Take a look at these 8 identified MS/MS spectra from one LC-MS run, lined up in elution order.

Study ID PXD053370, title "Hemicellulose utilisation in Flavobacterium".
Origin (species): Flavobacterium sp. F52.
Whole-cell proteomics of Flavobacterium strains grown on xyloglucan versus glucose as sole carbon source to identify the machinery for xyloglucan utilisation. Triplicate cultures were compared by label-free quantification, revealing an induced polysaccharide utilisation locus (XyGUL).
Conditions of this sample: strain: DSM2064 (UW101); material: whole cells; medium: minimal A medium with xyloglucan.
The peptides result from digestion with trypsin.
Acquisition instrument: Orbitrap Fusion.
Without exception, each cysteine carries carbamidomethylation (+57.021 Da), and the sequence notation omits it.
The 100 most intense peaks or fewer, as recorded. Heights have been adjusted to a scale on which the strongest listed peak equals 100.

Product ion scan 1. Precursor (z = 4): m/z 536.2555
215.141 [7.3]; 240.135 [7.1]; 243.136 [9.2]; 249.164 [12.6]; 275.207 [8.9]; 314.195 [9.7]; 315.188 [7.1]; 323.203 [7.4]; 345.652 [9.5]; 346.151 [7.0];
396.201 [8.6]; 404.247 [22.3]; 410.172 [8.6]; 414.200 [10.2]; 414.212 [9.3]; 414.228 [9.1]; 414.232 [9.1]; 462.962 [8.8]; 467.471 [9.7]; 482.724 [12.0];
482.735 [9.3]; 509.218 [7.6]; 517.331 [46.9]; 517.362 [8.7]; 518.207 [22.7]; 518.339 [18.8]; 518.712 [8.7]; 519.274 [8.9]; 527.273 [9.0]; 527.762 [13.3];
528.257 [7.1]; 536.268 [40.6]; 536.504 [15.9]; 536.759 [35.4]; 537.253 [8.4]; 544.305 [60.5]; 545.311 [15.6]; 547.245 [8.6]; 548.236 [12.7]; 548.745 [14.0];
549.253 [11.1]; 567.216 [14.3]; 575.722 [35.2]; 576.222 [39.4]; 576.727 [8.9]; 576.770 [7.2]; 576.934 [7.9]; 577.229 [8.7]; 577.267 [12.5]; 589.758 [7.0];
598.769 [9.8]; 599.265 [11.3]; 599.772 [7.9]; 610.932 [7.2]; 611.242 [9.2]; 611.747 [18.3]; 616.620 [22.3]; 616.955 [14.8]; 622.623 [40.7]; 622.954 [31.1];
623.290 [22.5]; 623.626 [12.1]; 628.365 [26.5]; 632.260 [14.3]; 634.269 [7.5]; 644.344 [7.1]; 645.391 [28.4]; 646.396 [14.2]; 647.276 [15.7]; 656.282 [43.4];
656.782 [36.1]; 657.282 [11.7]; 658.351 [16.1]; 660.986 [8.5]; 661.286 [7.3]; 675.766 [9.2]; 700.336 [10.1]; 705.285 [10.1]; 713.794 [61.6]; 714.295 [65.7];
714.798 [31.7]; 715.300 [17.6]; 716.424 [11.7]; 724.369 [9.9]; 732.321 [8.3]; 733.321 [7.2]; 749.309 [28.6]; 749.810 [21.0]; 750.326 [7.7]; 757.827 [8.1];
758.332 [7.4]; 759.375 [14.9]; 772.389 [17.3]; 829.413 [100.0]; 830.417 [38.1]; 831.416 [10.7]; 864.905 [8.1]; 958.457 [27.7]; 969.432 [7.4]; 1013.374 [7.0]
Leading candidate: YLHSQAHEETDDAQIEKK, almost certain
PTMs: none
Calculated monoisotopic mass: 2141.0025 Da
Share of listed intensity explained: 43%
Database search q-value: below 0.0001
Fragment ions:
* 714.295 = b(12) 2+ iso1
* 713.794 = b(12) 2+
* 517.331 = y(4)
* 656.282 = b(11) 2+
* 622.623 = y(16) 3+
* 656.782 = b(11) 2+ iso1
* 714.798 = b(12) 2+ iso2
* 622.954 = y(16) 3+ iso1
* 749.309 = b(13) 2+
* 645.391 = y(5)
* 628.365 = y(5)-NH3
* 623.290 = y(16) 3+ iso2
* 404.247 = y(3)
* 749.810 = b(13) 2+ iso1
* 518.339 = y(4) iso1
* 715.300 = b(12) 2+ iso3
* 647.276 = b(11)-H2O 2+
* 646.396 = y(5) iso1
* 548.236 = b(9) 2+
* 249.164 = a(2)
* 577.267 = y(15) 3+ iso1
* 623.626 = y(16) 3+ iso3
* 657.282 = b(11) 2+ iso2
* 716.424 = y(6)
* 700.336 = b(6)
* 705.285 = b(12)-NH3 2+
* 598.769 = b(10) 2+
* 314.195 = y(5)-H2O 2+
* 414.212 = b(3)
* 275.207 = y(2)
* 396.201 = b(3)-H2O
* 864.905 = y(15) 2+
* 576.934 = y(15) 3+
* 323.203 = y(5) 2+
* 589.758 = b(10)-H2O 2+
Probably co-isolated: LEGNNPGGSVK, charge 2, m/z 536.27; its peaks: y(6) 544.305, y(7) 658.351, y(8) 772.389, y(9) 829.413, y(10) 958.457

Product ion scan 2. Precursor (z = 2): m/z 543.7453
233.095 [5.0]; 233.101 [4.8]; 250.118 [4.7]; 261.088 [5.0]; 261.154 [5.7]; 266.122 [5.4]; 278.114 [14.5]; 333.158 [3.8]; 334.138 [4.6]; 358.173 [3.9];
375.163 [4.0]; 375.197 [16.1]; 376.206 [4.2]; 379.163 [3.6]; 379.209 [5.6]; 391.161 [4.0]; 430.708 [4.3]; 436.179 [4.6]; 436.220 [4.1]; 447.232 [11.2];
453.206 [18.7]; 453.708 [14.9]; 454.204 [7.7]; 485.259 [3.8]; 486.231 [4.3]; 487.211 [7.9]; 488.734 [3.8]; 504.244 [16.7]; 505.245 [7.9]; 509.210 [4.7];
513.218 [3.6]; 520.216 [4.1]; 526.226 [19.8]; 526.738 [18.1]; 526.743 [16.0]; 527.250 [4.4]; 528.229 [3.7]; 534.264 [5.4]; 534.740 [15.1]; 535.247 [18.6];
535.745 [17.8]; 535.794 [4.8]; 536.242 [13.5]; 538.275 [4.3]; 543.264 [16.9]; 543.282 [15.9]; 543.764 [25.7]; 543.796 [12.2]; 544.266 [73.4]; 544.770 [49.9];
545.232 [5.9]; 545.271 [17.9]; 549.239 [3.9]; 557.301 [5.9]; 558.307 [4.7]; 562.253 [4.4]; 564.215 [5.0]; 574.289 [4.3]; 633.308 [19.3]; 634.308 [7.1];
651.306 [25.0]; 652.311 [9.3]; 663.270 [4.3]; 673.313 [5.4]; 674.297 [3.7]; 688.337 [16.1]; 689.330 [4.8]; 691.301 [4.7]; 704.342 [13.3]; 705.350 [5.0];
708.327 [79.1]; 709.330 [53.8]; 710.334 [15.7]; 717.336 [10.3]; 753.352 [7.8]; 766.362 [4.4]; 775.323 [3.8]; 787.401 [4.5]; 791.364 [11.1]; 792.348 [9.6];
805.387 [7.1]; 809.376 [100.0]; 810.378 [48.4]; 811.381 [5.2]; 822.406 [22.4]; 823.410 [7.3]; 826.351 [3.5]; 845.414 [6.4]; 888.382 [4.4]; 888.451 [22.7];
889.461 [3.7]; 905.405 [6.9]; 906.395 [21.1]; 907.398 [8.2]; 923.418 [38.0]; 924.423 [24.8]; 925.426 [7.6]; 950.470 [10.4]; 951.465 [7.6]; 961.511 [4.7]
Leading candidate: YNTGFENNK, almost certain
PTMs: none
Calculated monoisotopic mass: 1085.4778 Da
Share of listed intensity explained: 55%
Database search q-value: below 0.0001
Fragment ions:
* 809.376 = y(7)
* 708.327 = y(6)
* 709.330 = y(6) iso1
* 810.378 = y(7) iso1
* 923.418 = y(8)
* 651.306 = y(5)
* 924.423 = y(8) iso1
* 906.395 = y(8)-NH3
* 633.308 = y(5)-H2O
* 453.206 = y(8)-H2O 2+
* 535.247 = prec-H2O 2+ iso1
* 535.745 = prec-H2O 2+ iso2
* 504.244 = y(4)
* 375.197 = y(3)
* 710.334 = y(6) iso2
* 534.740 = prec-H2O 2+
* 453.708 = y(8)-H2O 2+ iso1
* 278.114 = b(2)
* 536.242 = prec-H2O 2+ iso3
* 791.364 = y(7)-H2O
* 792.348 = y(7)-NH3
* 652.311 = y(5) iso1
* 907.398 = y(8)-NH3 iso1
* 487.211 = y(4)-NH3
* 505.245 = y(4) iso1
* 925.426 = y(8) iso2
* 634.308 = y(5)-H2O iso1
* 905.405 = y(8)-H2O
* 261.154 = y(2)
* 811.381 = y(7) iso2
* 261.088 = b(2)-NH3
* 250.118 = a(2)
* 691.301 = y(6)-NH3
* 436.179 = b(4)
* 334.138 = int GFE
* 486.231 = y(4)-H2O
* 391.161 = int FEN
* 358.173 = y(3)-NH3
* 379.163 = b(3)
* 826.351 = b(7)
Probably co-isolated: HQIFDGTNR, charge 2, m/z 544.26; its peaks: b(2) 266.122, b(3) 379.209, y(4) 447.232, y(5) 562.253, y(7) 822.406, y(8) 950.470

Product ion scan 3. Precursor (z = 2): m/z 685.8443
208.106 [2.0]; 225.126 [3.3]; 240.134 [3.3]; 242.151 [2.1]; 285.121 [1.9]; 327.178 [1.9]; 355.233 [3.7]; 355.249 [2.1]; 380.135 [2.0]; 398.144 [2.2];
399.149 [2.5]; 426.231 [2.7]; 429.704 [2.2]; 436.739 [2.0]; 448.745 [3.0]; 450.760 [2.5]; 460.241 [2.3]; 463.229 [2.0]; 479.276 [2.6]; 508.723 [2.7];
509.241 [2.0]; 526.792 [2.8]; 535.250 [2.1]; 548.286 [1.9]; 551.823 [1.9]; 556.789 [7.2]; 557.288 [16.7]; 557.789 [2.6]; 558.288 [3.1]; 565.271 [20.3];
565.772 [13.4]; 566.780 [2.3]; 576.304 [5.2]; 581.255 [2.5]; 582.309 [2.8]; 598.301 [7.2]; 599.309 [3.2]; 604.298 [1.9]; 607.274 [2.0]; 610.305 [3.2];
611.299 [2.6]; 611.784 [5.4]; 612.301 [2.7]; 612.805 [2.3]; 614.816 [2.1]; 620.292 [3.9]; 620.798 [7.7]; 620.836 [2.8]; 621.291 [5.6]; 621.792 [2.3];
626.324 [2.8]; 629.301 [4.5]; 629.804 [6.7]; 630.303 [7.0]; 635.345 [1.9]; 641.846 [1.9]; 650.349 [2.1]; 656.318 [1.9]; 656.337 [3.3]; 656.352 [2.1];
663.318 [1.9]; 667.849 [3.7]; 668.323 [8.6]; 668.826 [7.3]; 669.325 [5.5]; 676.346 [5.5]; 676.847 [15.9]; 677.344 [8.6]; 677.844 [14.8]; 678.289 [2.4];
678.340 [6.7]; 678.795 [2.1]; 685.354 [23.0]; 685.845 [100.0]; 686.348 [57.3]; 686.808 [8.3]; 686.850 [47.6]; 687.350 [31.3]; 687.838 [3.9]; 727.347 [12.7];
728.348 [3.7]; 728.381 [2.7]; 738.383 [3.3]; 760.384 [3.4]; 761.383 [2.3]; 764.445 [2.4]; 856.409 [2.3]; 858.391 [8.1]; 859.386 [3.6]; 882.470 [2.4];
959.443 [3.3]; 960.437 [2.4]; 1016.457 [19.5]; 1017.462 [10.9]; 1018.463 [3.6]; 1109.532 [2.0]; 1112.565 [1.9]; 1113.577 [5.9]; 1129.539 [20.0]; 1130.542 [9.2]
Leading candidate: LQLGTMETANHR, almost certain
PTMs: none
Calculated monoisotopic mass: 1369.6772 Da
Share of listed intensity explained: 63%
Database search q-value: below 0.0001
Fragment ions:
* 685.845 = prec 2+
* 686.348 = prec 2+ iso1
* 686.850 = prec 2+ iso2
* 687.350 = prec 2+ iso3
* 565.271 = y(10) 2+
* 1129.539 = y(10)
* 1016.457 = y(9)
* 676.847 = prec-H2O 2+
* 565.772 = y(10) 2+ iso1
* 727.347 = y(6)
* 1017.462 = y(9) iso1
* 1130.542 = y(10) iso1
* 677.344 = prec-H2O 2+ iso1
* 858.391 = y(7)
* 620.798 = y(11)-NH3 2+
* 598.301 = y(5)
* 630.303 = y(11) 2+ iso2
* 629.804 = y(11) 2+ iso1
* 629.301 = y(11) 2+
* 620.292 = y(11)-H2O 2+
* 355.233 = b(3)
* 728.348 = y(6) iso1
* 1018.463 = y(9) iso2
* 225.126 = b(2)-NH3
* 959.443 = y(8)
* 599.309 = y(5) iso1
* 626.324 = b(6)-H2O
* 508.723 = y(9) 2+
* 960.437 = y(8) iso1
* 856.409 = b(8)-H2O
* 429.704 = y(7) 2+
* 242.151 = b(2)

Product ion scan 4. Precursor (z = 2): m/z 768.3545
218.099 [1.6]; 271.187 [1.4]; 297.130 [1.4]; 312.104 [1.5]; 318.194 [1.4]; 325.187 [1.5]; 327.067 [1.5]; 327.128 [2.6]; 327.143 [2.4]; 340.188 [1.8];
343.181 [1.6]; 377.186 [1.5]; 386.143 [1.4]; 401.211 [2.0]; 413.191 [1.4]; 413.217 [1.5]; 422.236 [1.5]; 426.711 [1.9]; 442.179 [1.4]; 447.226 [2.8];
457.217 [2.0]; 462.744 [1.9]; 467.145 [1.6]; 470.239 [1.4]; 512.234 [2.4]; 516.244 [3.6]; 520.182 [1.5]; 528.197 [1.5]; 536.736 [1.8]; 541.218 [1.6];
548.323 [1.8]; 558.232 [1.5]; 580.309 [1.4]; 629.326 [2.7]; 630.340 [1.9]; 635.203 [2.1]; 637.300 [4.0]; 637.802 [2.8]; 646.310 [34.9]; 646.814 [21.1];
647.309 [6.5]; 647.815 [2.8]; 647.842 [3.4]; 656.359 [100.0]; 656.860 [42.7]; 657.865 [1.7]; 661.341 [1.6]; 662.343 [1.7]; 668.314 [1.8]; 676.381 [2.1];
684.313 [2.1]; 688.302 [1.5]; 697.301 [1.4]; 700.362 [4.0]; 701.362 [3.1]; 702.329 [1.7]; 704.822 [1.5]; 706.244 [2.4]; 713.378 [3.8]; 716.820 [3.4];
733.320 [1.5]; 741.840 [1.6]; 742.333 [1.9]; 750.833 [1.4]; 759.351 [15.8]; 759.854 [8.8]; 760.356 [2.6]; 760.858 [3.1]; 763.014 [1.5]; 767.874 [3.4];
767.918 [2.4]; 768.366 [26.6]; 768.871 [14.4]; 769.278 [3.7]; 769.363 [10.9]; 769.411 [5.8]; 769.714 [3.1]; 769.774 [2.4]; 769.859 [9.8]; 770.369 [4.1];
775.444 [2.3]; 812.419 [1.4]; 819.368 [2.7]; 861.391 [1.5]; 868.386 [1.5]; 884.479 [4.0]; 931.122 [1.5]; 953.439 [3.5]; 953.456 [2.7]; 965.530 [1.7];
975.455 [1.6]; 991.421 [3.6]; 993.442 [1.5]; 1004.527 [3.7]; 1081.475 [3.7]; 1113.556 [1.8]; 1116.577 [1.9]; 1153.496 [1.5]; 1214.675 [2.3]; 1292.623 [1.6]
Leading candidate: QYMNDALALDPER, highly likely
PTMs: none
Calculated monoisotopic mass: 1534.7086 Da
Share of listed intensity explained: 20%
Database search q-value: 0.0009
Fragment ions:
* 768.366 = prec 2+
* 759.351 = prec-H2O 2+
* 768.871 = prec 2+ iso1
* 759.854 = prec-H2O 2+ iso1
* 700.362 = y(6)
* 884.479 = y(8)
* 516.244 = y(4)
* 701.362 = y(6) iso1
* 760.858 = prec-H2O 2+ iso3
* 629.326 = y(5)
* 760.356 = prec-H2O 2+ iso2
* 706.244 = b(6)-NH3
* 635.203 = b(5)-NH3
* 401.211 = y(3)
* 1113.556 = y(10)
* 520.182 = b(4)-NH3

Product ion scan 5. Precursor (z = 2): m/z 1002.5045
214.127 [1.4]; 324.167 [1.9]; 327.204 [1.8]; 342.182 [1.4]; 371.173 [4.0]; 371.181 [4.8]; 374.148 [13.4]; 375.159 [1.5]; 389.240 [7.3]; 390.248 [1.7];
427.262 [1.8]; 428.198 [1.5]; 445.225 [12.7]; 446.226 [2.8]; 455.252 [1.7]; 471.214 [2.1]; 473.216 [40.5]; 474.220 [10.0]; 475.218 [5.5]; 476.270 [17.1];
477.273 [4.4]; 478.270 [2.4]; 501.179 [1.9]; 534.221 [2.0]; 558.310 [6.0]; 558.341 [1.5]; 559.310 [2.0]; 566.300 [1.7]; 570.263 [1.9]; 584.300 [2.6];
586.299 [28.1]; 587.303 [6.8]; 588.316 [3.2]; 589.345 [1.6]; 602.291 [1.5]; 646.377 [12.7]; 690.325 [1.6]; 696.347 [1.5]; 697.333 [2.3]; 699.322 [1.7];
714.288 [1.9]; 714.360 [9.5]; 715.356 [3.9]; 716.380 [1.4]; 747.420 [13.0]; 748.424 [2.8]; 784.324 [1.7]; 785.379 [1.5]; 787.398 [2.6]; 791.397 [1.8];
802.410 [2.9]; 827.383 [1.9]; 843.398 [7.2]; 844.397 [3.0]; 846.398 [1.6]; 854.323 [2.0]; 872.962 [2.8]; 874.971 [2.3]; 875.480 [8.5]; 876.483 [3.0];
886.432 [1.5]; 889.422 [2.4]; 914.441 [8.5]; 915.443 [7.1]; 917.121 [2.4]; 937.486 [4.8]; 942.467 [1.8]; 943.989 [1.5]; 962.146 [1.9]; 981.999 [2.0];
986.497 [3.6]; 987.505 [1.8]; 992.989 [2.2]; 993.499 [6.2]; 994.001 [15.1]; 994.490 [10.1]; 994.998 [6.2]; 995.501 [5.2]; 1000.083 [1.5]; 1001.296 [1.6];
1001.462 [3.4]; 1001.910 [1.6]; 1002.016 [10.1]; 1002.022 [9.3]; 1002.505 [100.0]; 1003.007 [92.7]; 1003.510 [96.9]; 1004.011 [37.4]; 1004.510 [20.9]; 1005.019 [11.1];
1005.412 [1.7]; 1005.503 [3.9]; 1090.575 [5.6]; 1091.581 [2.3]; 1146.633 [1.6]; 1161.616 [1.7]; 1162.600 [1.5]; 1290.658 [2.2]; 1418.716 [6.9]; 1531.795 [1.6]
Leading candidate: MQNVIQEASQQTGLSLEK, almost certain
PTMs: none
Calculated monoisotopic mass: 2002.9994 Da
Share of listed intensity explained: 77%
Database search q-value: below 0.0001
Fragment ions:
* 1002.505 = prec 2+
* 1003.510 = prec 2+ iso2
* 1003.007 = prec 2+ iso1
* 473.216 = b(4)
* 1004.011 = prec 2+ iso3
* 586.299 = b(5)
* 476.270 = y(4)
* 994.001 = prec-NH3 2+
* 374.148 = b(3)
* 747.420 = y(7)
* 445.225 = a(4)
* 646.377 = y(6)
* 474.220 = b(4) iso1
* 714.360 = b(6)
* 875.480 = y(8)
* 914.441 = b(8)
* 389.240 = y(3)
* 843.398 = b(7)
* 915.443 = b(8) iso1
* 1418.716 = y(13)
* 587.303 = b(5) iso1
* 993.499 = prec-H2O 2+
* 558.310 = a(5)
* 1090.575 = y(10)
* 477.273 = y(4) iso1
* 986.497 = y(9)-NH3
* 876.483 = y(8) iso1
* 844.397 = b(7) iso1
* 748.424 = y(7) iso1
* 872.962 = y(16) 2+
* 446.226 = a(4) iso1
* 697.333 = b(6)-NH3
* 1091.581 = y(10) iso1
* 1290.658 = y(12)
* 559.310 = a(5) iso1
* 327.204 = int NVI
* 987.505 = y(9)-NH3 iso1
* 1161.616 = y(11)
* 1531.795 = y(14)
* 589.345 = y(5)
* 696.347 = b(6)-H2O

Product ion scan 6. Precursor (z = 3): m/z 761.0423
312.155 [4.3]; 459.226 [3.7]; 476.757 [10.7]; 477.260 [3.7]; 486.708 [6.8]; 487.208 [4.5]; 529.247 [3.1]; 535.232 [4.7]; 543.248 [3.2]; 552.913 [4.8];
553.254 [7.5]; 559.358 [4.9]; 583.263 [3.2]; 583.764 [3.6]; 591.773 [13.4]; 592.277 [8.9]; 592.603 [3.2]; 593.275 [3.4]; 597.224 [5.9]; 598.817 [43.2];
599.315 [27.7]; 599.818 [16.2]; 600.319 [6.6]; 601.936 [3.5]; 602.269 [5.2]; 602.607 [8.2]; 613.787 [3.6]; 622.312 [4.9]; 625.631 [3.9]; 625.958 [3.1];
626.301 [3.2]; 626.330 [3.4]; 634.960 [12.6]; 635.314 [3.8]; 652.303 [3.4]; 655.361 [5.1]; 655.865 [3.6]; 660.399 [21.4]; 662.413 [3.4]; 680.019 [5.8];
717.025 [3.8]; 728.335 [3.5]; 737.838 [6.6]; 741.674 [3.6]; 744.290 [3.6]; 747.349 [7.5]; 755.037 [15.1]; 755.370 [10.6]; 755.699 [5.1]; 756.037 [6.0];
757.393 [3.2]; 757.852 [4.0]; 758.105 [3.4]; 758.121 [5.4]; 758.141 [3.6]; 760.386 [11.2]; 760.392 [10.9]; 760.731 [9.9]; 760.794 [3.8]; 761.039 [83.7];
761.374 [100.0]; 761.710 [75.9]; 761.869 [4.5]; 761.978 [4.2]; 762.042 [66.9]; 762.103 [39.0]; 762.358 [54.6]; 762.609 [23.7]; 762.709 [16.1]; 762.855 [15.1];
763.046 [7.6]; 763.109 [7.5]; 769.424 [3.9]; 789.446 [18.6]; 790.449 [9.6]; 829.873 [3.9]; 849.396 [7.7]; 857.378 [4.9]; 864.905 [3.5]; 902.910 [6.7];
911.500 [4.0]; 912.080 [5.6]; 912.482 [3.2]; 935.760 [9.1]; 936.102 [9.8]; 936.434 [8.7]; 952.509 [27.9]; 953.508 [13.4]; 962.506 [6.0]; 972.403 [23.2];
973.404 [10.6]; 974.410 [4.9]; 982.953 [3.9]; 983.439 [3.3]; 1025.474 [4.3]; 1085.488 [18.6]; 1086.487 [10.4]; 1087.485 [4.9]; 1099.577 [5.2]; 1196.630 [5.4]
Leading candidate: DENTHFLDLPFYETGQVKK, almost certain
PTMs: none
Calculated monoisotopic mass: 2280.1063 Da
Share of listed intensity explained: 63%
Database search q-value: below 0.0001
Fragment ions:
* 761.374 = prec 3+ iso1
* 761.039 = prec 3+
* 761.710 = prec 3+ iso2
* 762.042 = prec 3+ iso3
* 598.817 = y(10) 2+
* 952.509 = y(8)
* 599.315 = y(10) 2+ iso1
* 972.403 = b(8)
* 660.399 = y(6)
* 789.446 = y(7)
* 1085.488 = b(9)
* 599.818 = y(10) 2+ iso2
* 755.037 = prec-H2O 3+
* 591.773 = b(10) 2+
* 953.508 = y(8) iso1
* 476.757 = y(8) 2+
* 973.404 = b(8) iso1
* 755.370 = prec-H2O 3+ iso1
* 1086.487 = b(9) iso1
* 790.449 = y(7) iso1
* 592.277 = b(10) 2+ iso1
* 486.708 = b(8) 2+
* 737.838 = b(12)-H2O 2+
* 600.319 = y(10) 2+ iso3
* 756.037 = prec-H2O 3+ iso3
* 597.224 = b(5)
* 1196.630 = y(10)
* 1099.577 = y(9)
* 655.361 = y(11) 2+
* 755.699 = prec-H2O 3+ iso2
* 559.358 = y(5)
* 857.378 = b(7)
* 974.410 = b(8) iso2
* 1087.485 = b(9) iso2
* 487.208 = b(8) 2+ iso1
* 477.260 = y(8) 2+ iso1
* 583.764 = b(10)-NH3 2+ iso1
* 655.865 = y(11) 2+ iso1
* 744.290 = b(6)
* 583.263 = b(10)-NH3 2+
* 543.248 = b(9) 2+

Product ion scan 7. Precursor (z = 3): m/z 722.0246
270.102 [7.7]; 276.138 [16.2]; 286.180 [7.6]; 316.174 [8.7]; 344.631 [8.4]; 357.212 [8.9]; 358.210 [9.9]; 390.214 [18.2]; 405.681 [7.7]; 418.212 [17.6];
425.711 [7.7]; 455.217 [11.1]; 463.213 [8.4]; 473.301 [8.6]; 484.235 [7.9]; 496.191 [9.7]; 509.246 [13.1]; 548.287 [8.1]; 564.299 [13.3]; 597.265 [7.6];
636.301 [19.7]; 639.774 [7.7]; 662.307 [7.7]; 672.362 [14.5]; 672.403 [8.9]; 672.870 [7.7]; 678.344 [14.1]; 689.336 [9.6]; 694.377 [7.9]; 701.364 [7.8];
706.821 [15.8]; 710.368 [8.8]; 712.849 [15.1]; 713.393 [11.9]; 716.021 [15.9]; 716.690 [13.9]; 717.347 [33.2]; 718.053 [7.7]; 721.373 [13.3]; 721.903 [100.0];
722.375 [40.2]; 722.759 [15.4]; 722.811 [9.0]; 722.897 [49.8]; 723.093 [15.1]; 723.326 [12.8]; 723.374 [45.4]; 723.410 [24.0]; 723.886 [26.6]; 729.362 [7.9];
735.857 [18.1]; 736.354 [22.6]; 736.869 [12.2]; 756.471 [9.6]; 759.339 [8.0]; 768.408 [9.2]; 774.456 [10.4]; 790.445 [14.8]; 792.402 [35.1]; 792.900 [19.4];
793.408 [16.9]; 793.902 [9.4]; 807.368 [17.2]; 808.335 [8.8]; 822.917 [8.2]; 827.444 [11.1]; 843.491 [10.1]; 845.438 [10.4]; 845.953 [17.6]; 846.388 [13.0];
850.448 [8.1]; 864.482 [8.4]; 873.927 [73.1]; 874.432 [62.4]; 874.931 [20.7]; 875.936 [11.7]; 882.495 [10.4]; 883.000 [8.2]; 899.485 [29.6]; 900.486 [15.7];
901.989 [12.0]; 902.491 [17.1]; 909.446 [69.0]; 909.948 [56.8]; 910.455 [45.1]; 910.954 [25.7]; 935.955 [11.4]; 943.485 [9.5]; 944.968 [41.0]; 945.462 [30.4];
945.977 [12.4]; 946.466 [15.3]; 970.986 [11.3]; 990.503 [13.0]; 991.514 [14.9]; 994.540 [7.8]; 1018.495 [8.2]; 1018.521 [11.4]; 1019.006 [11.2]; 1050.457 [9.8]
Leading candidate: GAFAAYLDIDHPDIEEFLK, almost certain
PTMs: none
Calculated monoisotopic mass: 2163.0524 Da
Share of listed intensity explained: 40%
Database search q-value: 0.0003
Fragment ions:
* 873.927 = y(14) 2+
* 909.446 = y(15) 2+
* 874.432 = y(14) 2+ iso1
* 909.948 = y(15) 2+ iso1
* 910.455 = y(15) 2+ iso2
* 944.968 = y(16) 2+
* 792.402 = y(13) 2+
* 945.462 = y(16) 2+ iso1
* 910.954 = y(15) 2+ iso3
* 736.354 = y(12) 2+ iso1
* 874.931 = y(14) 2+ iso2
* 636.301 = b(12) 2+
* 792.900 = y(13) 2+ iso1
* 390.214 = a(5)
* 735.857 = y(12) 2+
* 418.212 = b(5)
* 793.408 = y(13) 2+ iso2
* 276.138 = b(3)
* 716.021 = prec-H2O 3+
* 991.514 = y(8) iso1
* 678.344 = y(11) 2+
* 564.299 = y(9) 2+
* 990.503 = y(8)
* 935.955 = y(16)-H2O 2+
* 1018.495 = y(17) 2+

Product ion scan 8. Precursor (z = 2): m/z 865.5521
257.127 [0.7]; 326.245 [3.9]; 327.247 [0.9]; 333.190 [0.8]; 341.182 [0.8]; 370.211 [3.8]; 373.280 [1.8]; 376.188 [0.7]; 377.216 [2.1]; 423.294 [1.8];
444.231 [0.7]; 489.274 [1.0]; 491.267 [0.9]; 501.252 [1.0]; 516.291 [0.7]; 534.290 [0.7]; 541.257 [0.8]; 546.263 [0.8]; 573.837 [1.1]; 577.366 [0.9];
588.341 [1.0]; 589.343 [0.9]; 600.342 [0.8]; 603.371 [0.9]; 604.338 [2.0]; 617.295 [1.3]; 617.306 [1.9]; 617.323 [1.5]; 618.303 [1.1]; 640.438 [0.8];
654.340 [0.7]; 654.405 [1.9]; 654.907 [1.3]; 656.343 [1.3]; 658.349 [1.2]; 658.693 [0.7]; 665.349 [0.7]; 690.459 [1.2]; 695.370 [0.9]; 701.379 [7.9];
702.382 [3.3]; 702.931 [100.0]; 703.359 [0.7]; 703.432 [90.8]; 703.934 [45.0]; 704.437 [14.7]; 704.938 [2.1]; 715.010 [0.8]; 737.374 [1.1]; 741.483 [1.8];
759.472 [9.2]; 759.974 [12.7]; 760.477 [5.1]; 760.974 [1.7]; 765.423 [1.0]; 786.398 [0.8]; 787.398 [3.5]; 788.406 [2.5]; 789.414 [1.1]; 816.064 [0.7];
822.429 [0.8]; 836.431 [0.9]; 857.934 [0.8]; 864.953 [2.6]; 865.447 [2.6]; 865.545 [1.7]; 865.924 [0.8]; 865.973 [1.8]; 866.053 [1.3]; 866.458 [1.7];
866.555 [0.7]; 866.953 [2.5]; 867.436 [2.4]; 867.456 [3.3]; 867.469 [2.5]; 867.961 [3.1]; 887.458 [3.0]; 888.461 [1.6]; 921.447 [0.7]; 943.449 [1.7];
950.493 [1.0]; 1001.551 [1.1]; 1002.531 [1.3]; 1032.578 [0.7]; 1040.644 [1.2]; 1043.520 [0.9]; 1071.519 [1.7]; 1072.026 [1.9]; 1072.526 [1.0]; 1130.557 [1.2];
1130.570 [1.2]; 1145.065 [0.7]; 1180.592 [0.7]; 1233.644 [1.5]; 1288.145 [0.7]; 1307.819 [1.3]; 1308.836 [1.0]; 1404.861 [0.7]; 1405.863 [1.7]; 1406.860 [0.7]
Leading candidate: VIIPPGIWLTGPIILK, highly likely
PTMs: none
Calculated monoisotopic mass: 1729.0906 Da
Share of listed intensity explained: 73%
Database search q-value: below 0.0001
Fragment ions:
* 702.931 = y(13) 2+
* 703.432 = y(13) 2+ iso1
* 703.934 = y(13) 2+ iso2
* 704.437 = y(13) 2+ iso3
* 759.974 = y(14) 2+ iso1
* 759.472 = y(14) 2+
* 760.477 = y(14) 2+ iso2
* 326.245 = b(3)
* 654.405 = y(12) 2+
* 423.294 = b(4)
* 741.483 = y(7)
* 373.280 = y(3)
* 865.545 = prec 2+
* 760.974 = y(14) 2+ iso3
* 654.907 = y(12) 2+ iso1
* 866.053 = prec 2+ iso1
* 1040.644 = y(9)
* 690.459 = b(7)
* 577.366 = b(6)
* 327.247 = b(3) iso1
* 640.438 = y(6)
* 1404.861 = y(13)
* 866.555 = prec 2+ iso2
Probably co-isolated: EFVLVGGTNLNTSGTVTLGIAEGGQR, charge 3, m/z 864.12; its peaks: b(3) 376.188, y(5) 546.263, y(6) 617.295, b(7) 702.382, y(8) 787.398